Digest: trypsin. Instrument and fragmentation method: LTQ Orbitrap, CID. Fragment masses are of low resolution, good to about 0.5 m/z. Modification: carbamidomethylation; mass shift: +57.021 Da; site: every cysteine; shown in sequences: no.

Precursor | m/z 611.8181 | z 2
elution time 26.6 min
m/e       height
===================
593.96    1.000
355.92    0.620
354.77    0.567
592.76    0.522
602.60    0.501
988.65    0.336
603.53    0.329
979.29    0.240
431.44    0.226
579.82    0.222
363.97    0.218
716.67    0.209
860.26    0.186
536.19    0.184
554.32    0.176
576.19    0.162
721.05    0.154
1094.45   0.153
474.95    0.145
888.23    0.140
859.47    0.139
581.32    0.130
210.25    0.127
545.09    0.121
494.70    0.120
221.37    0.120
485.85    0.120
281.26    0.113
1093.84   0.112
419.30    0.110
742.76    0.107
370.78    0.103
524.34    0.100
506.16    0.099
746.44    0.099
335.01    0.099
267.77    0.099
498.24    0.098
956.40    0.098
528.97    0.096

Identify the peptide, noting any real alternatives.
{"KDGKFGLIETD": 0.99}

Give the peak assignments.
ion	m/z
y3	363.97
b9 2+	494.70
b5	576.19
prec-H2O 2+	602.60
b7	746.44
b8	859.47
y9	979.29
b9	988.65
y10	1094.45